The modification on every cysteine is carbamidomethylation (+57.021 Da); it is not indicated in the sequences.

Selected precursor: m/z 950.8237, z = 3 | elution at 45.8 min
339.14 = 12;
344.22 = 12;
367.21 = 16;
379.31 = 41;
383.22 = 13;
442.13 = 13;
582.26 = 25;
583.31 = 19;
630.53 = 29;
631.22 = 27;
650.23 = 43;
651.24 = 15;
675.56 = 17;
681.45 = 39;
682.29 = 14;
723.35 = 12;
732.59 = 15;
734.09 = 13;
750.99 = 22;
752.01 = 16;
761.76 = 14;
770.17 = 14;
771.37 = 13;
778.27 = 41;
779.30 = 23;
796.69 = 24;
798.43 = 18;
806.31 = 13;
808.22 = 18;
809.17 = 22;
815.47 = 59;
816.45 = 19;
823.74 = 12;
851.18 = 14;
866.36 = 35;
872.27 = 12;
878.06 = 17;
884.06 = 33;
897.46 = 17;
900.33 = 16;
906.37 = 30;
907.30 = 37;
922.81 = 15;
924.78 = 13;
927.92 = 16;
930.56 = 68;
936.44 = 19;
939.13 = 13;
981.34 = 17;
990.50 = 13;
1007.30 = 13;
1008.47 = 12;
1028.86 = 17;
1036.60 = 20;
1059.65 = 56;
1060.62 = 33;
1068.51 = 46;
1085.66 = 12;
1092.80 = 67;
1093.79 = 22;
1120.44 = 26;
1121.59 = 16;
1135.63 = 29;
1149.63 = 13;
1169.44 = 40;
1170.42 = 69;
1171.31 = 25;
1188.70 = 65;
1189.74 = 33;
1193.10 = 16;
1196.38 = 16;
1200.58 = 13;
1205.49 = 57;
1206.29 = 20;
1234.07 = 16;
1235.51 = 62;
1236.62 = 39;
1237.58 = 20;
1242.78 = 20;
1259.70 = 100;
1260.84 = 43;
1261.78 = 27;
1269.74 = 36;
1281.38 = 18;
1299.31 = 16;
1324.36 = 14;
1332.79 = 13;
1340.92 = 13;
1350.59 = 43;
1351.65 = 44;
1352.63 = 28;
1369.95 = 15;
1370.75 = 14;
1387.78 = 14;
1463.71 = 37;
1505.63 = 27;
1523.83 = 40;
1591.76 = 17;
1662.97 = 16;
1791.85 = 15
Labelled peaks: y3 367.21, y5 582.26, y6 681.45, y7 815.47, y8 930.56, y9 1059.65, y10 1188.70, y11 1259.70, y11^2 630.53, y12 1387.78, y13^2 750.99, y16^2 922.81, y20^2 1169.44, y21^2 1205.49, y22^2 1269.74, b4 442.13, b6 650.23, b7 778.27, b8 906.37, b10 1120.44, b11 1235.51, b12 1350.59, b13 1463.71, b13^2 732.59, b14 1591.76, b14^2 796.69, b16 1791.85, b19^2 1085.66, b22^2 1242.78, b23^2 1299.31, b9-17 990.50, y15^2 or b23^3 866.36, b6 13C 651.24, y6 13C 682.29, b7 13C 779.30, y7 13C 816.45, y9 13C 1060.62, b10 13C 1121.59, y10 13C 1189.74, b11 13C 1236.62, y11 13C 1260.84, b12 13C 1351.65
Best candidate: ALQEAHQQTLDDLQAEEDK[Label:13C(6)]VNTLTK[Label:13C(6)] (almost certain, 99%)
Mass error: +1.7 ppm | Explained intensity: 54% | Cleavages seen: 20 of 24 | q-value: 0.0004 | Neutral mass: 2849.449 Da

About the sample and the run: Source species: Mus musculus. Conditions of this sample: treatment: pulsed SILAC heavy lysine diet. The digest was prepared with trypsin. These are CID spectra. Fragments were measured at unit resolution, so match them within 0.5 m/z.